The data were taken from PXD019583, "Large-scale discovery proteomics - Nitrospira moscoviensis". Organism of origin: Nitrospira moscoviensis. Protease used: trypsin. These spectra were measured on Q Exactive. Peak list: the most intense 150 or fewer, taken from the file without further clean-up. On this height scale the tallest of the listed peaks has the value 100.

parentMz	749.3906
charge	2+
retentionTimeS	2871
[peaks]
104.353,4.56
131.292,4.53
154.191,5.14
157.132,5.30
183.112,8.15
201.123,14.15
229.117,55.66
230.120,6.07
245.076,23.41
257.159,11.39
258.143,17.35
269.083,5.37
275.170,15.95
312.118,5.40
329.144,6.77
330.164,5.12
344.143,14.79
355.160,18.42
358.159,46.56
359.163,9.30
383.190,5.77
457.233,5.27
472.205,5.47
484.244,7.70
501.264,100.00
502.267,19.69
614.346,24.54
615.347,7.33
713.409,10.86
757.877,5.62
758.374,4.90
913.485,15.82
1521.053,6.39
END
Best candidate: IDEVQAEVLPEQK
Reliability: 99%
Modifications: none | Theoretical neutral mass: 1496.7722 Da | Bond coverage: 7 of 12 | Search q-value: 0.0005 | Source protein: P-type copper-exporting ATPase (actP, A0A0K2GE73) | Residues: 754-766
Marked peaks: 501.264 y4+ | 229.117 b2+ | 358.159 b3+ | 614.346 y5+ | 245.076 int. DE | 502.267 y4+ M+1 | 355.160 int. PEQ | 258.143 y2-NH3+ | 275.170 y2+ | 913.485 y8+ | 344.143 int. DEV | 201.123 a2+ | 257.159 y2-H2O+ | 713.409 y6+ | 359.163 b3+ M+1 | 615.347 y5+ M+1 | 329.144 int. QAE | 230.120 b2+ M+1 | 330.164 a3+